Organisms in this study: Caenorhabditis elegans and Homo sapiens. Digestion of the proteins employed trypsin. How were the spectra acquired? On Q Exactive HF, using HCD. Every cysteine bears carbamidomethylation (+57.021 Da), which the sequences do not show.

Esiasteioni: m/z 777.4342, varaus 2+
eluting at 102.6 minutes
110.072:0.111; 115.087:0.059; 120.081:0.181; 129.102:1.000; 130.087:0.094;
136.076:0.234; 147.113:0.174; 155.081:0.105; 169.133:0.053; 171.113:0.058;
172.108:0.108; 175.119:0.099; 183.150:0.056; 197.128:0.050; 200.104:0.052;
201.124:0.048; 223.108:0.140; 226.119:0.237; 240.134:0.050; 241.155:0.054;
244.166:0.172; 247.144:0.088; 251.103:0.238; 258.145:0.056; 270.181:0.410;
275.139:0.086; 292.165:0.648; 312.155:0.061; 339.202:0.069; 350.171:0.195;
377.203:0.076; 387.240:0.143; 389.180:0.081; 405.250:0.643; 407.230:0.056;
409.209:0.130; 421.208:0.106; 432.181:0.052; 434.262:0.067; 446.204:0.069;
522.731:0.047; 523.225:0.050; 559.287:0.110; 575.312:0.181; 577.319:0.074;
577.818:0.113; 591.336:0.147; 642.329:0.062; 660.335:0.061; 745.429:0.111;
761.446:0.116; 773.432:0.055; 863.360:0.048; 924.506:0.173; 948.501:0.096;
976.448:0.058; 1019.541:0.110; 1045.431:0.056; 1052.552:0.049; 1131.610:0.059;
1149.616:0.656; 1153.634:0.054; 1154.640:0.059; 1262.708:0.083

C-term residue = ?
Lysine, written K.

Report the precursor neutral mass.
The neutral mass is 1552.854 Da, from (m/z − 1.00728) × 2.

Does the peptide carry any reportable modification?
Negative.

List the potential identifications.
YKIPQYGITLTEK
Reliability: confident

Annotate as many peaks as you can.
y1-H2O+ 129.102, y1-NH3+ 130.087, Y immonium 136.076, y1+ 147.113, int. GI 171.113, int. PQ 226.119, y2-H2O+ 258.145, b2-NH3+ 275.139, b2+ 292.165, int. IPQ 339.202, y3+ 377.203, b3-H2O+ 387.240, int. PQY 389.180, b3+ 405.250, int. PQYG 446.204, int. PQYGI 559.287, y10++ 575.312, y5+ 591.336, int. PQYGIT 660.335, y7+ 761.446, y8+ 924.506, y10-H2O+ 1131.610, y10+ 1149.616, y11+ 1262.708

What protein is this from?
Probable voltage-dependent anion-selective channel (vdac-1, Q21752, Caenorhabditis elegans), residues 63 to 75.

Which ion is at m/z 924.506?
The signal at m/z 924.506 is annotated y8+: the last 8 residues (YGITLTEK), charge 1+.